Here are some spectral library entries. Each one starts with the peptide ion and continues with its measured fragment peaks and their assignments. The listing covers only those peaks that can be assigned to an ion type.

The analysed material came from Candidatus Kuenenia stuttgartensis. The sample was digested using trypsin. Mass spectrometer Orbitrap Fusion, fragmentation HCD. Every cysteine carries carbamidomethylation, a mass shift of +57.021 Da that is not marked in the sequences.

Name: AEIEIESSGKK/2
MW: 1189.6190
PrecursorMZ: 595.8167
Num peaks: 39
129.103 7 y1-H2O
130.087 2 y1-NH3
147.114 6 y1
173.093 40 a2
186.125 5 internal-GK
201.088 75 b2
215.140 17 internal-EI-CO
225.125 3 internal-EI-H2O
243.135 30 internal-EI
273.157 3 internal-SGK
275.209 3 y2
286.178 4 a3
314.173 19 b3
332.231 5 y3
354.168 3 internal-EIE-H2O
356.220 3 internal-IEI
360.190 3 internal-SSGK
372.179 4 internal-EIE
374.716 3 y7 2+
415.221 4 a4
419.264 7 y4
425.205 3 b4-H2O
430.232 5 y8-H2O 2+
439.237 4 y8 2+
443.216 19 b4
495.779 34 y9 2+
506.296 25 y5
551.296 9 y10-H2O 2+
556.300 2 b5
560.301 5 y10 2+
586.815 2 prec-H2O 2+
617.328 7 y6-H2O
635.339 52 y6
730.414 4 y7-H2O
748.424 84 y7
859.456 18 y8-H2O
877.467 100 y8
972.541 3 y9-H2O
990.552 63 y9
Estimated probability: 0.99

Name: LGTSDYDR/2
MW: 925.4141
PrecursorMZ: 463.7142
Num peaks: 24
136.076 8 immonium Y
143.119 10 a2
158.093 3 y1-NH3
159.077 5 internal-GT
161.093 6 internal-TS-CO
171.077 4 internal-TS-H2O
171.114 21 b2
175.120 36 y1
189.088 4 internal-TS
272.162 4 b3
273.121 5 y2-NH3
290.148 6 y2
369.658 5 y6-H2O 2+
398.169 53 y7-H2O 2+
436.185 4 y3-NH3
453.211 54 y3
551.212 2 y4-NH3
568.239 37 y4
637.261 5 y5-H2O
655.272 58 y5
738.310 3 y6-H2O
756.320 41 y6
795.331 40 y7-H2O
813.342 100 y7
Estimated probability: 0.99

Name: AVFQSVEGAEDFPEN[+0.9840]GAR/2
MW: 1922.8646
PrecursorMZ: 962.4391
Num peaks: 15
120.081 31 immonium F
171.114 17 b2
303.179 55 y3
418.207 24 y4
515.264 16 b5-H2O
644.303 83 y6
791.372 66 y7
906.399 31 y8
1035.443 34 y9
1106.480 28 y10
1163.502 100 y11
1274.532 21 y12-H2O
1292.546 97 y12
1391.614 38 y13
1478.648 57 y14
Estimated probability: 0.99

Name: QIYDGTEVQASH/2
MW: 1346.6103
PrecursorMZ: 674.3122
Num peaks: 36
136.076 70 immonium Y
156.078 50 y1
214.156 100 a2
224.141 23 b2-H2O
225.099 9 y2-H2O
225.125 8 b2-NH3
242.151 30 b2
243.110 35 y2
251.104 6 internal-YD-CO
279.099 22 internal-YD
314.147 33 y3
336.121 9 internal-YDG
387.205 6 b3-H2O
388.189 7 b3-NH3
405.216 4 b3
424.196 12 y4-H2O
425.180 19 y4-NH3
442.207 25 y4
502.234 12 b4-H2O
503.217 4 b4-NH3
541.276 26 y5
665.310 27 prec-H2O 2+
665.812 34 prec-H2O 2+ M+1
670.319 17 y6
771.368 10 y7
789.346 10 b7-H2O
810.378 8 y8-H2O
828.389 45 y8
888.415 6 b8-H2O
925.405 10 y9-H2O
943.416 35 y9
1016.472 7 b9-H2O
1087.510 6 b10-H2O
1106.480 51 y10
1174.539 5 b11-H2O
1175.548 7 b11-H2O M+1
Estimated probability: 0.99

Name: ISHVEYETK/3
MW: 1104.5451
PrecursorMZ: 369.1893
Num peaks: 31
129.103 65 y1-H2O
130.087 41 y1-NH3
136.076 54 immonium Y
147.114 50 y1
201.125 7 b2
230.151 28 y2-H2O
248.162 100 y2
306.158 10 internal-SHV-H2O
320.173 12 b3-H2O
324.168 62 internal-SHV
338.184 20 b3
348.168 8 internal-HVE-H2O
359.194 38 y3-H2O
366.179 9 internal-HVE
376.152 7 internal-YET-H2O
377.205 15 y3
392.184 14 internal-VEY
394.163 7 internal-YET
422.158 5 internal-EYE
453.212 37 internal-SHVE
453.225 11 y7 2+
496.741 9 y8 2+
521.227 6 internal-VEYE
522.258 6 y4-H2O
529.243 5 internal-HVEY
540.269 32 y4
566.296 6 b5
651.302 15 y5-H2O
669.313 28 y5
750.370 8 y6-H2O
768.381 59 y6
Estimated probability: 0.99